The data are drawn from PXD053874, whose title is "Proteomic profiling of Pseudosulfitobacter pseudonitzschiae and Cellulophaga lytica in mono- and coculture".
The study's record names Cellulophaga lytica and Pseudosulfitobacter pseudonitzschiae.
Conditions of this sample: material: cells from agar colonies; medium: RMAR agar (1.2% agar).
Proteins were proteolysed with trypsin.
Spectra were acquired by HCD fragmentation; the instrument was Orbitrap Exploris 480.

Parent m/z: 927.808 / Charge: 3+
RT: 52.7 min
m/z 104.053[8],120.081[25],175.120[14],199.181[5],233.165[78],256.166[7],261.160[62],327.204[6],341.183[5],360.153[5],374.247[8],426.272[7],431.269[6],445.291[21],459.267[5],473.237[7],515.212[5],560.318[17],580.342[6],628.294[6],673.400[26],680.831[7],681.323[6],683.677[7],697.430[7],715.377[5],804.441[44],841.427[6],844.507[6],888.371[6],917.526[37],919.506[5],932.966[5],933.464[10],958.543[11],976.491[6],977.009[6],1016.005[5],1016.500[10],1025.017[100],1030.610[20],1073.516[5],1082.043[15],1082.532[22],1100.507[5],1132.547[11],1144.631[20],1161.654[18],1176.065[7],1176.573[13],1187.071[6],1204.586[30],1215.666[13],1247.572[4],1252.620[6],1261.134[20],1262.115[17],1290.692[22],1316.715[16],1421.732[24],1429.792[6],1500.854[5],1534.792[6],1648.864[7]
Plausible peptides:
1) FIIGSTNPSSENLMEMLLMLDAAKR (99%)
Modified residues: none
Elemental formula: C120H201N31O38S3
Share of listed intensity explained: 78%
Bond coverage: 19 of 24
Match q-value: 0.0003
Species: Cellulophaga lytica
Assigned peaks: 1025.017 is y18++, 233.165 is a2, 261.160 is b2, 804.441 is y7, 917.526 is y8, 1204.586 is y22++, 673.400 is y6, 120.081 is immonium F, 1421.732 is y12, 1290.692 is y11, 445.291 is y4, 1030.610 is y9, 1261.134 is y23++, 1144.631 is y10-NH3, 1161.654 is y10, 560.318 is y5, 1082.043 is y19++, 175.120 is y1, 1176.573 is y21++ iso1, 1132.547 is y20++, 1016.500 is y18-NH3++, 933.464 is y16++ iso1, 104.053 is immonium M, 374.247 is b3, 1648.864 is y14, 1176.065 is y21++, 431.269 is b4, 628.294 is internal-PSSENL, 1252.620 is y23-NH3++, 976.491 is y17++, 932.966 is y16++, 515.212 is internal-PSSEN, 459.267 is y8++, 715.377 is b7-H2O, 360.153 is internal-GSTN, 1016.005 is y18-H2O++, 1073.516 is y19-NH3++